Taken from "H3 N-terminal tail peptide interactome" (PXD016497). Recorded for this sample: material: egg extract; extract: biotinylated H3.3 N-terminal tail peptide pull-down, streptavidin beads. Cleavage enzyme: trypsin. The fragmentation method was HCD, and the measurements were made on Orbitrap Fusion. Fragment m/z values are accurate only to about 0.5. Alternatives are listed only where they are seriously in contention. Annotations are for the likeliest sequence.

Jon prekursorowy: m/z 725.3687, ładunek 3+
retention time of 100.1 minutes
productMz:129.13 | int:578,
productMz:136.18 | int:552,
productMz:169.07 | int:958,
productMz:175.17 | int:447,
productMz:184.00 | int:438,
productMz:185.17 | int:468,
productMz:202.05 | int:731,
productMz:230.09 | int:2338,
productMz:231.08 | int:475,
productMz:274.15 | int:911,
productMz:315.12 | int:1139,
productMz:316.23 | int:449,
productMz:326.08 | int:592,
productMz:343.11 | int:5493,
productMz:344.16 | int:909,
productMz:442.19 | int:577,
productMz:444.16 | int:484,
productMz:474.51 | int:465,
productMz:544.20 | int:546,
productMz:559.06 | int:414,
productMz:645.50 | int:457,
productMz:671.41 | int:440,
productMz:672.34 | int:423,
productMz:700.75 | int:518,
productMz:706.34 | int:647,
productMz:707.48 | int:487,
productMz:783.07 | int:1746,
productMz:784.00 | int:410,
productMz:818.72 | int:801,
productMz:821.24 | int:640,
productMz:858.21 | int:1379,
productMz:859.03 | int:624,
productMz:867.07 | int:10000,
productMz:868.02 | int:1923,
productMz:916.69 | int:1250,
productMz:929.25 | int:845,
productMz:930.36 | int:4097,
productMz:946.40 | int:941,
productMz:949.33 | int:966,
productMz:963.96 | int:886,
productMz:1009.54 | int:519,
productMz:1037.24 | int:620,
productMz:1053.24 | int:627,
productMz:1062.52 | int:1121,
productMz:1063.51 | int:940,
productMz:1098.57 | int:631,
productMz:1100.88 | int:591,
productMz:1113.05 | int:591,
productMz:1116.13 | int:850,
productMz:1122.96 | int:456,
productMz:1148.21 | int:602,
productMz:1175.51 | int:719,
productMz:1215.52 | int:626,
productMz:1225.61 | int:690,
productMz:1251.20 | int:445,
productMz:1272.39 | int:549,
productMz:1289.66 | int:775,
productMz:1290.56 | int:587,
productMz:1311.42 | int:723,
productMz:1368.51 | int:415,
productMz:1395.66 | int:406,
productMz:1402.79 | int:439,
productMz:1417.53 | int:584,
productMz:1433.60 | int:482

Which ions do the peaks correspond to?
  175.17 y1 +R
  274.15 y2 +V
  706.34 y6
  821.24 y7 +D
  949.33 y8 +K
  1062.52 y9 +L
  1175.51 y10 +L
  1289.66 y11 +N
  645.50 y11^2
  1417.53 y12 +Q
  783.07 y13^2 +F
  818.72 y14^2 +A
  867.07 y15^2 +P
  916.69 y16^2 +V
  230.09 b2 +ND
  343.11 b3 +L
  442.19 b4 +V
  1225.61 b11
  963.96 y17-18^2
  326.08 b3-17
  315.12 a3
  858.21 y15-18^2 or y15-17^2
  1063.51 y9 iso1
  1290.56 y11 iso1

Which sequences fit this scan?
#1 NDLVPAFQNLLKDCEAEVR: 99%

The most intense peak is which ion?
Ion y15^2 is the peak at m/z 867.07: the last 15 residues (PAFQNLLKDCEAEVR), charge 2+.

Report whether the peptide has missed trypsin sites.
1: after K12.

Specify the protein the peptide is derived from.
Uncharacterized protein (XELAEV_18035488mg, A0A974CG04), residues 353 to 371 (shared; other genes: 3).